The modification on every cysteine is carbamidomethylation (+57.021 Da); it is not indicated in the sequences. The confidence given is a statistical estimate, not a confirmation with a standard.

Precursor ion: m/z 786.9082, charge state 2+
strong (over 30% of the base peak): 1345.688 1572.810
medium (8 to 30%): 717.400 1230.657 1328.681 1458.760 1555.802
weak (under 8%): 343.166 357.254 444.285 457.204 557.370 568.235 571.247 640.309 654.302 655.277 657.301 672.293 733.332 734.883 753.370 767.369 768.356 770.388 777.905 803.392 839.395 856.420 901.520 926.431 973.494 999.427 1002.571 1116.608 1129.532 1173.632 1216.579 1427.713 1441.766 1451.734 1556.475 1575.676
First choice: NIDGGNTLACLSPIK
Est. probability: 99%
Runners-up: none close
Formula: C66H113N19O23S
Calculated mass: 1571.7977 Da
Matched intensity: 79%
Bond coverage: 11 of 14
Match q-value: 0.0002
Neutral mass: 1571.802 Da
Fragment ions:
mz,ion
343.166,b3
357.254,y3
444.285,y4
457.204,b5
557.370,y5
571.247,b6
655.277,b7-NH3
672.293,b7
717.400,y6
767.369,b8-H2O
768.356,b8-NH3
777.905,p-H2O^2
839.395,b9-NH3
856.420,b9
901.520,y8
999.427,b10-NH3
1002.571,y9
1116.608,y10
1129.532,b11
1173.632,y11
1216.579,b12
1230.657,y12
1345.688,y13
1458.760,y14
1572.810,p

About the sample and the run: Source species: Phytophthora nicotianae. Experimental condition: material: zoospore flagella membrane fraction; time: zoospore stage; medium: V8 liquid medium, then 2% water agar for 7 days, zoospores released in water; extract: membrane-enriched (Mem-PER), SDS-PAGE gel band in-gel tryptic digest. The peptides result from digestion with trypsin. Instrument | timsTOF Pro.